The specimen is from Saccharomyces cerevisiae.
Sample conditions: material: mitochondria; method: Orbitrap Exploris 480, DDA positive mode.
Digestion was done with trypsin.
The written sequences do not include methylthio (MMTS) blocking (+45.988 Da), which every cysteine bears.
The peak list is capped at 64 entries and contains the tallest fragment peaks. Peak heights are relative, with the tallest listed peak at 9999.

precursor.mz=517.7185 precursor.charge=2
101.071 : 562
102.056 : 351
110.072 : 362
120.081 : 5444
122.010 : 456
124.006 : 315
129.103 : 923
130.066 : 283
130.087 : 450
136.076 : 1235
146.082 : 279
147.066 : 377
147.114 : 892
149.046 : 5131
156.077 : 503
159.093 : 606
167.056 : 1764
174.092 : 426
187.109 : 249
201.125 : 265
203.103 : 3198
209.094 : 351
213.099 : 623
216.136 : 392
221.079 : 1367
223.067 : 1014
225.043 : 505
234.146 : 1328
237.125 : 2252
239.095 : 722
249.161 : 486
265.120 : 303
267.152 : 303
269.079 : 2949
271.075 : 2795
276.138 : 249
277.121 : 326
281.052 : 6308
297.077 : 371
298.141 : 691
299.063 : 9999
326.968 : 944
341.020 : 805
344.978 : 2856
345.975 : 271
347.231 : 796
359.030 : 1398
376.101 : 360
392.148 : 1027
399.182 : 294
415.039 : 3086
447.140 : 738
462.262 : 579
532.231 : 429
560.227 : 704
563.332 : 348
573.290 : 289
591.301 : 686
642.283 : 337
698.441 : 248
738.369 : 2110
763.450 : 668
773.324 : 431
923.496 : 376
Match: CFFEDLSK
Assignment confidence: 0.99
Runners-up: none
Mods: only the fixed ones | Backbone bonds with an ion: 6 of 7 | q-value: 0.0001 | Taxon: Saccharomyces cerevisiae | Neutral mass: 1033.422 Da | Residues the ladder does not order: C1-F2
Peak annotations: 120.081 immonium F | 269.079 a2 | 738.369 y6 | 234.146 y2 | 392.148 internal FED | 129.103 y1-H2O | 147.114 y1 | 347.231 y3 | 591.301 y5 | 462.262 y4 | 122.010 a1 | 130.087 y1-NH3 | 216.136 y2-H2O | 297.077 b2 | 102.056 immonium E | 573.290 y5-H2O